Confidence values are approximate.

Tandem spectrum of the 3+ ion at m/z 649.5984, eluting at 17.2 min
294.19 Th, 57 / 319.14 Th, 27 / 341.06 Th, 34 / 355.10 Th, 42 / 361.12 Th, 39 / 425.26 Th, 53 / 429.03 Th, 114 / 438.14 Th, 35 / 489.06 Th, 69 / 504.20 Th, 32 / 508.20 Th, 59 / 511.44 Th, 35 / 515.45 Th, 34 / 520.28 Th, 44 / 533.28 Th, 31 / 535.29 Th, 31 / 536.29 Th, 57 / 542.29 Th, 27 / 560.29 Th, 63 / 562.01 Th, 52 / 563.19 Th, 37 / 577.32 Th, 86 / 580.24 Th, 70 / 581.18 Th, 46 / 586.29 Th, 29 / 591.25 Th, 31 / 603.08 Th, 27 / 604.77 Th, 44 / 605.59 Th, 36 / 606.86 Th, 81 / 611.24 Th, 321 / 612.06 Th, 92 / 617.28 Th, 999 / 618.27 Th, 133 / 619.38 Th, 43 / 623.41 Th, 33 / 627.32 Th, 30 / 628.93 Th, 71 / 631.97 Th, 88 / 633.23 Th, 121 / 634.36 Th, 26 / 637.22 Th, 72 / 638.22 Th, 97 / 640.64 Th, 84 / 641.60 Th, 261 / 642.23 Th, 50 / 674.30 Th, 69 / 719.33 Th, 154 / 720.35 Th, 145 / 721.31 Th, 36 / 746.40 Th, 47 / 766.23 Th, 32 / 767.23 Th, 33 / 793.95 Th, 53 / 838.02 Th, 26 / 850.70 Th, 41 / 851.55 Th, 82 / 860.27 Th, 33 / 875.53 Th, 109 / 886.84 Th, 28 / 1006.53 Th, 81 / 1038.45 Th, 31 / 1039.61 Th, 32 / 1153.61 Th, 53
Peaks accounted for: no ion series assigned
Best match: unassigned
Precursor neutral mass: 1945.773 Da

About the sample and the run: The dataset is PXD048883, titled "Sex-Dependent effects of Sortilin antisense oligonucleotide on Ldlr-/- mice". This sample is of Mus musculus origin. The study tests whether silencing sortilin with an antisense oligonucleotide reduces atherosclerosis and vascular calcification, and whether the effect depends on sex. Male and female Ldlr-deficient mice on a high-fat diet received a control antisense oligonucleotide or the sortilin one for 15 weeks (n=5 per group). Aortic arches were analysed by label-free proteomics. Sample details: material: aortic arch; genotype: Ldlr knockout; medium: high-fat diet; time: 15 weeks of treatment; treatment: control antisense oligonucleotide (ASO-CT). Digestion was done with trypsin. Instrument: Orbitrap Fusion Lumos, CID. MS2 resolution: low (0.5 m/z tolerance).